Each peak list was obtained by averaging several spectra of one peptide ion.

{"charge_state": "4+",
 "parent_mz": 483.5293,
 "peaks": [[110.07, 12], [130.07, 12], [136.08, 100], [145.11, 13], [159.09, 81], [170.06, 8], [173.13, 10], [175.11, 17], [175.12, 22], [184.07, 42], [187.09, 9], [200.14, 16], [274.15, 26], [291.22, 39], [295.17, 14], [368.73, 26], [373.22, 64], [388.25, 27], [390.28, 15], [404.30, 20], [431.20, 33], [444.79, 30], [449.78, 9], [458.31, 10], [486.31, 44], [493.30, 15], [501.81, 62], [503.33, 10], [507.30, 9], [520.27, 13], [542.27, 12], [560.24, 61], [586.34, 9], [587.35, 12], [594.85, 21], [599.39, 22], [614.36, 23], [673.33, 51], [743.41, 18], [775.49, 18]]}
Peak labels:
* 145.11 = intact tag
* 159.09 = imm(W)
* 175.12 = y1
* 274.15 = b1
* 373.22 = b2
* 388.25 = y5^2+
* 444.79 = y6^2+
* 458.31 = a3
* 486.31 = b3
* 493.30 = y7-17^2+
* 501.81 = y7^2+
* 586.34 = y8-17^2+
* 594.85 = y8^2+
* 614.36 = b4
* 743.41 = b5
* 775.49 = y5
Possible sequences:
#1 (itraq4)-EVIQEWNLTNIK(itraq4)R: near certain, 99%
Matched intensity: 46%
Residues whose order the peaks leave open: T9-K12

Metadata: Species of origin: Plasmodium falciparum. Fragmentation: HCD.